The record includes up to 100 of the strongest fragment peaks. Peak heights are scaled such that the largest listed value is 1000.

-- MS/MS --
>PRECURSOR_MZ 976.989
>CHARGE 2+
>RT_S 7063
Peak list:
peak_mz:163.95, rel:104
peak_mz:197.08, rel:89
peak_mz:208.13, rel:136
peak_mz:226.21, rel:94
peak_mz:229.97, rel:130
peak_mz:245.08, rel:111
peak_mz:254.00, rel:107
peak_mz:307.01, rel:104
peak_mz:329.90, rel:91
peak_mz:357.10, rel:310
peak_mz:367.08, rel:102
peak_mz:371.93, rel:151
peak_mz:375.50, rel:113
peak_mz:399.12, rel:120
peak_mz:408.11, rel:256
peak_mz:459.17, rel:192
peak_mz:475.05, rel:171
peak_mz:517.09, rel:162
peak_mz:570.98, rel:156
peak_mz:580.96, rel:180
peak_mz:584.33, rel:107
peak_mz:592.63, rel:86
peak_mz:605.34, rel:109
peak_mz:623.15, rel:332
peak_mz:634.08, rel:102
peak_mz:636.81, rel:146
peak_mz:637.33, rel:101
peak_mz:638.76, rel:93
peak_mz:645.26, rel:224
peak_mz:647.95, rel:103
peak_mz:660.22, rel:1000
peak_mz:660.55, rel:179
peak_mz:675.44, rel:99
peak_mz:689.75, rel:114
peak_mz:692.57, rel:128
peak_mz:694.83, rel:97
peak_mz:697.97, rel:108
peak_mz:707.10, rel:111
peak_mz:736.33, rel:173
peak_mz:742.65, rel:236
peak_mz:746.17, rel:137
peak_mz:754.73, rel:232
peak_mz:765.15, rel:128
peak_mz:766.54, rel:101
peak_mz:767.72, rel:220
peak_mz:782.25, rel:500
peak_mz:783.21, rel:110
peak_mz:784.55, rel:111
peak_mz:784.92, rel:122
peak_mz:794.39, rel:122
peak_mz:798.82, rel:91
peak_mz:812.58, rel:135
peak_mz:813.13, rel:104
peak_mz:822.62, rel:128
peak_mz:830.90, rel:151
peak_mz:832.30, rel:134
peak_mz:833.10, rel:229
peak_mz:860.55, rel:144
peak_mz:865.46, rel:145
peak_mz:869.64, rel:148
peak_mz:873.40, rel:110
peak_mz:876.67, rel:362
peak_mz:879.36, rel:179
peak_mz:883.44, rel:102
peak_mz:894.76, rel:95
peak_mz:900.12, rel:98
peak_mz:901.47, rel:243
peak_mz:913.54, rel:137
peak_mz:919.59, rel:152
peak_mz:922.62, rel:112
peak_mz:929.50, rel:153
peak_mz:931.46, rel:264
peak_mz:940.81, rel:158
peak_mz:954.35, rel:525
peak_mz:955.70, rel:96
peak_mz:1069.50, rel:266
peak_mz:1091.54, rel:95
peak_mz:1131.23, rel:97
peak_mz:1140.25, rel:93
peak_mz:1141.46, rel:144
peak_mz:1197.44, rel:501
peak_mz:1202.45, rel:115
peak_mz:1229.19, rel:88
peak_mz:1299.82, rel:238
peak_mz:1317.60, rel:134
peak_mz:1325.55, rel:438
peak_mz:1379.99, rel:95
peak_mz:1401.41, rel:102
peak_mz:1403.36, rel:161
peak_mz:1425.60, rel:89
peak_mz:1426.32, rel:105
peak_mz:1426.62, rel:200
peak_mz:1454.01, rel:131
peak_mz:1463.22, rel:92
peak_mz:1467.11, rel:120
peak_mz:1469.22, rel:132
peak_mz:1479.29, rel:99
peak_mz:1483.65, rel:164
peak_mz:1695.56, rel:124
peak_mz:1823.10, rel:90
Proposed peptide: LQDLGTQGADFFPTSSIR (confidence 0.99)
Formula: C86H133N23O29
Theoretical neutral mass: 1951.9640 Da
Matched intensity: 22%
Cleavages seen: 9 of 17
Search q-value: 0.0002
Observed mass: 1951.963 Da
Order not shown by the fragments: L1-D3, P13-R18
Annotation: 357.10: b3, 570.98: y10^2, 660.22: y6, 798.82: y15^2, 954.35: y8, 1069.50: y9, 1197.44: y11, 1325.55: y12, 1426.62: y13, 1483.65: y14

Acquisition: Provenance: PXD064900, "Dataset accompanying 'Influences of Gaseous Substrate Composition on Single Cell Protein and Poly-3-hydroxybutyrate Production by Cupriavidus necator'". Taxon: Cupriavidus necator H16. Recorded for this sample: strain: H16 (ATCC 17699); material: cell pellet; medium: defined minimal medium DSM 55 modified. Digested with trypsin. These spectra were measured on Orbitrap Fusion Lumos. Fragments were measured at unit resolution, so match them within 0.5 m/z.